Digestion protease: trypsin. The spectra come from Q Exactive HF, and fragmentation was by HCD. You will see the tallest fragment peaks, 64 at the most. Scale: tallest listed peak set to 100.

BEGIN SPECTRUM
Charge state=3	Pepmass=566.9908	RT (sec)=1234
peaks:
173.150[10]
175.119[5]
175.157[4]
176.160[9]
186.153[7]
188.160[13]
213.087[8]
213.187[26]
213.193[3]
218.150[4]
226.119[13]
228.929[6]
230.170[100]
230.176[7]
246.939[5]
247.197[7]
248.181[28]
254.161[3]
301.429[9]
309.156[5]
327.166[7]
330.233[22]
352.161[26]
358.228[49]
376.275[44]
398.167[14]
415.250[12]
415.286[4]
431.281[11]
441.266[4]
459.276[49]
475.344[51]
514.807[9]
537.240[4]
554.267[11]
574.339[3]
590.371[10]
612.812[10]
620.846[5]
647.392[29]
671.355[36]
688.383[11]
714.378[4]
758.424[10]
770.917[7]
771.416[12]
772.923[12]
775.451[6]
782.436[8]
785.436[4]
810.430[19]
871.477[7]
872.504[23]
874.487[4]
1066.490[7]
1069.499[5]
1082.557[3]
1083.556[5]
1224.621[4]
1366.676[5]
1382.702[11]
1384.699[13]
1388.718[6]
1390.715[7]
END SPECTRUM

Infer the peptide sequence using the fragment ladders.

The 3+ precursor at m/z 566.9908 corresponds to a neutral mass of 1697.951 Da.

The y ions, taken from the C-terminus, build up from water plus a proton (19.018):
y1 376.275: +357.257 = K(+229.16)
y2 475.344: +99.069 = V
y3 590.371: +115.027 = D
y4 647.392: +57.021 = G
y5 775.451: +128.059 = Q
y6 872.504: +97.053 = P
Interval from the last y ion to the full peptide (MH+): 826.45 = a gap (residues unknown)

From a start of one proton (1.007), the b ions read from the N-terminal end:
b1 358.228: +357.221 = Q with the terminal +229.16
b2 459.276: +101.048 = T
b4 671.355: +212.079 = a gap consistent with D + P
b 1224.621: +553.266 = a gap (residues unknown)
Beyond the last b ion, up to the whole peptide (MH+, less water): 456.33 = a gap consistent with K(+229.16) + V

Across the two ladders, b 671.355 to the complement of y 872.504: 156.11 = R

These steps get as far as (tmt)-QT[212.079 Da]RPQGDVK(tmt), leaving the gaps open.

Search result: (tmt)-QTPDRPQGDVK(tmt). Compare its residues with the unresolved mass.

212.079 Da is PD, whose residues add up to 212.080.
Whole peptide: calculated 1697.947 Da, measured 1697.951.

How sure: very high
Ions assigned: 213.087 = PD internal, 226.119 = PQ internal, 230.170 = cleaved tag, 254.161 = RP internal, 330.233 = a1+, 358.228 = b1+, 376.275 = y1+, 398.167 = PQGD internal, 431.281 = a2+, 441.266 = b2-H2O+, 459.276 = b2+, 475.344 = y2+, 514.807 = y7++, 590.371 = y3+, 612.812 = b9++, 620.846 = y9++, 647.392 = y4+, 671.355 = b4+, 758.424 = y5-NH3+, 775.451 = y5+, 810.430 = b5-NH3+, 872.504 = y6+, 1224.621 = b9+